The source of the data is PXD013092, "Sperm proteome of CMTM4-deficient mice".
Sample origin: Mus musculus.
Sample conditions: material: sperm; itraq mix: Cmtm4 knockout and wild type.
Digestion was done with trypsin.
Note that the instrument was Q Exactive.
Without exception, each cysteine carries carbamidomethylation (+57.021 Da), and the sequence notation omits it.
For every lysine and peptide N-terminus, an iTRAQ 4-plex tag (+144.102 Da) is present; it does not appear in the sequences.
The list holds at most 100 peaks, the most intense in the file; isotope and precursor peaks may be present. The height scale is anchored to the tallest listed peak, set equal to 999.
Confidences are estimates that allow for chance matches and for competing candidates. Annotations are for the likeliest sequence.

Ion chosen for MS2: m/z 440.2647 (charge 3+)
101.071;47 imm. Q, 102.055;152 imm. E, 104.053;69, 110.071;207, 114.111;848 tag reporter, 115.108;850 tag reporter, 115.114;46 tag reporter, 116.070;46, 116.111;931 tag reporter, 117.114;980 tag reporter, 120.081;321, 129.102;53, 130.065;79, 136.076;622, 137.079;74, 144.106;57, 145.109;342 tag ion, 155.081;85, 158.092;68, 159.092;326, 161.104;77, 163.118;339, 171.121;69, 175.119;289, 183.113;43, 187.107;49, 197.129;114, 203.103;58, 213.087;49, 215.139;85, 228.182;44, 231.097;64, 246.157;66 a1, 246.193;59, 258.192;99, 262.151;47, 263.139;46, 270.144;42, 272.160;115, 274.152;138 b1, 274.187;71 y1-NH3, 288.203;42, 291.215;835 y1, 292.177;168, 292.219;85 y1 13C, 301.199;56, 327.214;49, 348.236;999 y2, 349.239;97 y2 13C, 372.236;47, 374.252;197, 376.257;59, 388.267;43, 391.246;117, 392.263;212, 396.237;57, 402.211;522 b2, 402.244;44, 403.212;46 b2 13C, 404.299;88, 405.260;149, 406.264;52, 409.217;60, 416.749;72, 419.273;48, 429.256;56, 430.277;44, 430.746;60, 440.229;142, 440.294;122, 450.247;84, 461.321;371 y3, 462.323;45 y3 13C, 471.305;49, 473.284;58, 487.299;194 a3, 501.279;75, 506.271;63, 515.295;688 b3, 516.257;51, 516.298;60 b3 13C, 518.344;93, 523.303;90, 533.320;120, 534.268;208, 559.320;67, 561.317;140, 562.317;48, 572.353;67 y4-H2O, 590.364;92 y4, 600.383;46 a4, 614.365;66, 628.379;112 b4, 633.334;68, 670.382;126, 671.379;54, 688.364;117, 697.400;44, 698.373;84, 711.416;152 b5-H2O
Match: EQLLTELGK, confident, 99%
Modifications: only the fixed ones
Calculated mass: 1317.7748 Da
Error: -1.9 ppm
Bonds covered: 8 of 8
Precursor neutral mass: 1317.772 Da
Order not fixed by the main ion series: none